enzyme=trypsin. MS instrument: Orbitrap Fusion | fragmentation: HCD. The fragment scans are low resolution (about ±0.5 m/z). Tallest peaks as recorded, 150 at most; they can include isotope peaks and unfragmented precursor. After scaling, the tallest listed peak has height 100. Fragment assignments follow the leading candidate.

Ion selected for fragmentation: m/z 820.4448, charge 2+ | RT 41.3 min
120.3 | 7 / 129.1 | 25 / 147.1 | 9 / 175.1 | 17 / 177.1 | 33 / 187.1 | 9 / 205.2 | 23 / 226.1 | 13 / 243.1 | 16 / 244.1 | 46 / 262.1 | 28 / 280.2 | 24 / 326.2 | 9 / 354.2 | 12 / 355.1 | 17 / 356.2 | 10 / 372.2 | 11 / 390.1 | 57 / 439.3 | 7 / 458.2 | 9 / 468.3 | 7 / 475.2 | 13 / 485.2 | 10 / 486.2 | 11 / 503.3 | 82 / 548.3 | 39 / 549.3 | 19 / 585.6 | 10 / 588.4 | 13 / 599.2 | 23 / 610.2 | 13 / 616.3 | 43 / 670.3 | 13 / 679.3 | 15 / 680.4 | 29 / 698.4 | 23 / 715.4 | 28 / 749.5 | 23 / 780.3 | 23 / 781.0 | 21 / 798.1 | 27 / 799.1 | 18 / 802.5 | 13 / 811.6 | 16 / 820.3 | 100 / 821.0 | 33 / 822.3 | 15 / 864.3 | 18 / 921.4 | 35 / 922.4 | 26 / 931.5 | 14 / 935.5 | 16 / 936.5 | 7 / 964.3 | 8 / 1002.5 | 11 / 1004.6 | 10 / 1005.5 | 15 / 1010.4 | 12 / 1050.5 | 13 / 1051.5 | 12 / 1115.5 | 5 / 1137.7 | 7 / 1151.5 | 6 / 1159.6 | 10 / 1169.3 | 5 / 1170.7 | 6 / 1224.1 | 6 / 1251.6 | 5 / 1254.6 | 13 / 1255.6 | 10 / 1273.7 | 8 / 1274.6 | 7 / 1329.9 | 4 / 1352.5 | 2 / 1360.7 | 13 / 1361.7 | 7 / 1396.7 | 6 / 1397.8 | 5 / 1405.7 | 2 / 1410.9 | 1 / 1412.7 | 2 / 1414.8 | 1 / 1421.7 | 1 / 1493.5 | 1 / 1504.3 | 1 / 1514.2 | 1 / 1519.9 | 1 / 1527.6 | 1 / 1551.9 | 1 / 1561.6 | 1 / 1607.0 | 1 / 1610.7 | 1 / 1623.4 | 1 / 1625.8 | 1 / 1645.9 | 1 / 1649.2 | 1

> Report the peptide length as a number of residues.
Length: 15 residues.

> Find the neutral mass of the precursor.
In daltons, 1638.875, from (m/z − 1.00728) × 2.

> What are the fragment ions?
y2	244.1
b3-H2O	262.1
y1-H2O	129.1
b3	280.2
y13²⁺	749.5
y3-NH3 or b7²⁺	355.1
p-H2O²⁺	811.6
b9	935.5
y8	931.5
b6	610.2
y12	1360.7
y2-H2O	226.1
y3-H2O	354.2
y3	372.2
b11²⁺	585.6
y10	1159.6
y1	147.1
y11	1273.7
Imm-F	120.3
b9 13C	936.5
b9²⁺	468.3
y12 13C	1361.7
y11 13C	1274.6
b13	1396.7
b11-H2O	1151.5
b12-NH3	1251.6
b13 13C	1397.8

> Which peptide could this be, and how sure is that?
* AAHSNEVLIFSVQPK (confidence 99%)

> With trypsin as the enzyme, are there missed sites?
None.

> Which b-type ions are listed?
b3, b6, b9, b11 and b13.

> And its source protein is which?
Kelch domain-containing protein 2 (Klhdc2, Q4G5Y1), residues 348 to 362.

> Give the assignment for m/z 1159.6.
Identity of m/z 1159.6: y10 - the last 10 residues (EVLIFSVQPK), charge 1+.